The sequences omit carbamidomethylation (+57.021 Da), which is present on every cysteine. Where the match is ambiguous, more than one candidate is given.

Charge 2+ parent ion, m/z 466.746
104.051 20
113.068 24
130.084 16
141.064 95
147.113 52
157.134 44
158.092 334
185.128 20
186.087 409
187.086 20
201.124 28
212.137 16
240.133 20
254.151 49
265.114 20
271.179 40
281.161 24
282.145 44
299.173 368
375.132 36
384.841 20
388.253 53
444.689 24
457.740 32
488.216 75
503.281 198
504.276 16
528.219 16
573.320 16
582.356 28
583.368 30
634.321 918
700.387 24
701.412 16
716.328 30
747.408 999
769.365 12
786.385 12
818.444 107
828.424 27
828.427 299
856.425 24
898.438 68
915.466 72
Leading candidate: NAIMDQIK (99%)
Mods: none
Share of listed intensity explained: 80%
Bond coverage: 6 of 7
Precursor neutral mass: 931.477 Da
Peak assignments:
104.05 → imm M
130.08 → y1-NH3
147.11 → y1
157.13 → AI-CO internal
158.09 → a2
185.13 → AI internal
186.09 → b2
271.18 → a3
281.16 → b3-H2O
282.15 → b3-NH3
299.17 → b3
375.13 → MDQ internal
388.25 → y3
457.74 → p-H2O^2
488.22 → IMDQ internal
503.28 → y4
528.22 → b5-NH3
634.32 → y5
747.41 → y6
769.37 → b7-NH3
786.39 → b7
818.44 → y7

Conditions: The sample: organism: Schwanniomyces etchellsii; strain: CECT 11406; material: yeast cells. Protein cleavage by trypsin. What were the spectra measured on? TripleTOF 6600+.